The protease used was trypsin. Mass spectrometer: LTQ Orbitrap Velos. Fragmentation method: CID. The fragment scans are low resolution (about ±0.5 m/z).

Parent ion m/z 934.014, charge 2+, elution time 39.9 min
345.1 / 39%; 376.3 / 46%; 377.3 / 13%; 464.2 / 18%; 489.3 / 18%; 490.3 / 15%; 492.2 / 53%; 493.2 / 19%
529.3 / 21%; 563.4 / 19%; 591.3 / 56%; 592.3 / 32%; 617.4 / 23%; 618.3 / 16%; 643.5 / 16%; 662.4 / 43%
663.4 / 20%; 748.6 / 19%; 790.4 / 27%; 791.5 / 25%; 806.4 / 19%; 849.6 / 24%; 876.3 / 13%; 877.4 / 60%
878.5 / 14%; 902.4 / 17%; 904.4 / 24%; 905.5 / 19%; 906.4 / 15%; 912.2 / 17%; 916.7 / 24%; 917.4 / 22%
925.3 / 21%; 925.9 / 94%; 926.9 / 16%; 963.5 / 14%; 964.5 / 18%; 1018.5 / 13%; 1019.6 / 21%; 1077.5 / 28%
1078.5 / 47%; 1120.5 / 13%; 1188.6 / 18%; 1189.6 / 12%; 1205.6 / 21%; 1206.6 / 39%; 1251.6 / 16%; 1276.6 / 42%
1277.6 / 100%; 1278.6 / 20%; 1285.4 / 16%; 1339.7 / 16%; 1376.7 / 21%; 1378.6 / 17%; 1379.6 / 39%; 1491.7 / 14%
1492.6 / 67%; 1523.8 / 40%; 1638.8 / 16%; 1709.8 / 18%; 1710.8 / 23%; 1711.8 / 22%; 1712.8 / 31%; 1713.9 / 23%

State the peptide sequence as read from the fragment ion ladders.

The neutral mass of the precursor (m/z 934.014, 2+) is 1866.013 Da.

y series, reading in from the C-terminus, initial value water plus a proton (19.018):
y1 376.3: +357.3 = K(+229.16)
y2 489.3: +113.0 = L/I
y3 617.4: +128.1 = Q
y4 748.6: +131.2 = M
y5 849.6: +101.0 = T
y6 963.5: +113.9 = N
y7 1077.5: +114.0 = N
y8 1205.6: +128.1 = Q
y9 1276.6: +71.0 = A
How far from the last y ion to MH+? 590.4 = a gap (residues unknown)

b series, N-terminal residue first, counted from a proton (1.007):
b1 345.1: +344.1 = D with the terminal +229.16
b2 492.2: +147.1 = F
b3 591.3: +99.1 = V
b4 662.4: +71.1 = A
b5 790.4: +128.0 = Q
b6 904.4: +114.0 = N
b7 1018.5: +114.1 = N
b ion 1378.6: +360.1 = a gap (residues unknown)
b ion 1491.7: +113.1 = L/I
Remaining mass between the last b ion and MH+ - H2O: 357.3 = K(+229.16)

Calculated mass 1866.008 Da; matched peptide [TMT6plex]-DFVAQNNTMQIK[TMT6plex]. The ladders do not distinguish L from I.

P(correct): 0.99
Fragment ions: 345.1 -> b1+ | 376.3 -> y1+ | 377.3 -> y1+ M+1 | 464.2 -> a2+ | 489.3 -> y2+ | 492.2 -> b2+ | 493.2 -> b2+ M+1 | 563.4 -> a3+ | 591.3 -> b3+ | 617.4 -> y3+ | 662.4 -> b4+ | 663.4 -> b4+ M+1 | 748.6 -> y4+ | 790.4 -> b5+ | 849.6 -> y5+ | 904.4 -> b6+ | 925.3 -> precursor-H2O++ | 925.9 -> precursor-NH3++ | 963.5 -> y6+ | 1018.5 -> b7+ | 1077.5 -> y7+ | 1205.6 -> y8+ | 1276.6 -> y9+ | 1378.6 -> b10+ | 1491.7 -> b11+